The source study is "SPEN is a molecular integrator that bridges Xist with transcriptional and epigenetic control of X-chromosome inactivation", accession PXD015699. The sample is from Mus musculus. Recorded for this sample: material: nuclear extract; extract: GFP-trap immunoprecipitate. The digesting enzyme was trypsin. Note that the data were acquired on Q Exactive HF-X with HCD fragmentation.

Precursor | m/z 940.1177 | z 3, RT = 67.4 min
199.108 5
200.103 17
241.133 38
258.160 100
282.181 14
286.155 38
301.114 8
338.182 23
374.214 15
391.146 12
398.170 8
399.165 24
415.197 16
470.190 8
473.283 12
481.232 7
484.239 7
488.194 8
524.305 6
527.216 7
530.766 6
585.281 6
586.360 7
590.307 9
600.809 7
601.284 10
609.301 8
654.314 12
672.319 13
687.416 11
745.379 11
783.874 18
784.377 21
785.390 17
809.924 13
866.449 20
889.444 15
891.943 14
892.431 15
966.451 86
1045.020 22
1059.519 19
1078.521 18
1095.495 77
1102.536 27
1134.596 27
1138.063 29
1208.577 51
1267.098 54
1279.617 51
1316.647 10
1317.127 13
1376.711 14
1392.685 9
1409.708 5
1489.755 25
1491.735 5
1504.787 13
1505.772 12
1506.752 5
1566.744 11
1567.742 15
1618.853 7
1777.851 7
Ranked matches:
  WVEEADNNENLQEICKSETLVQAR	99%
Mods: none; Calculated mass: 2817.3239 Da; Mass error: +2.6 ppm; Intensity explained: 35%; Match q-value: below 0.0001; Source protein: POU domain, class 5, transcription factor 1 (Pou5f1, P20263); Organism: Mus musculus; Observed mass: 2817.331 Da
Assigned peaks:
199.108 5 ?
200.103 17 ?
241.133 38 ?
258.160 100 a2
282.181 14 ?
286.155 38 b2
301.114 8 ADN internal
338.182 23 ?
374.214 15 y3
391.146 12 ?
398.170 8 ?
399.165 24 ?
415.197 16 b3
470.190 8 ?
473.283 12 y4
481.232 7 ?
484.239 7 ?
488.194 8 ?
524.305 6 ?
527.216 7 ?
530.766 6 ?
585.281 6 ?
586.360 7 y5
590.307 9 ?
600.809 7 ?
601.284 10 ?
609.301 8 ?
654.314 12 ?
672.319 13 ?
687.416 11 y6
745.379 11 ?
783.874 18 ?
784.377 21 ?
785.390 17 ?
809.924 13 ?
866.449 20 y15 2+
889.444 15 ?
891.943 14 ?
892.431 15 ?
966.451 86 ?
1045.020 22 y18 2+
1059.519 19 ?
1078.521 18 ?
1095.495 77 ?
1102.536 27 y19 2+
1134.596 27 y10
1138.063 29 y20 2+
1208.577 51 ?
1267.098 54 y22 2+
1279.617 51 ?
1316.647 10 y23 2+
1317.127 13 ?
1376.711 14 y12
1392.685 9 ?
1409.708 5 ?
1489.755 25 ?
1491.735 5 ?
1504.787 13 y13
1505.772 12 ?
1506.752 5 ?
1566.744 11 ?
1567.742 15 ?
1618.853 7 ?
1777.851 7 ?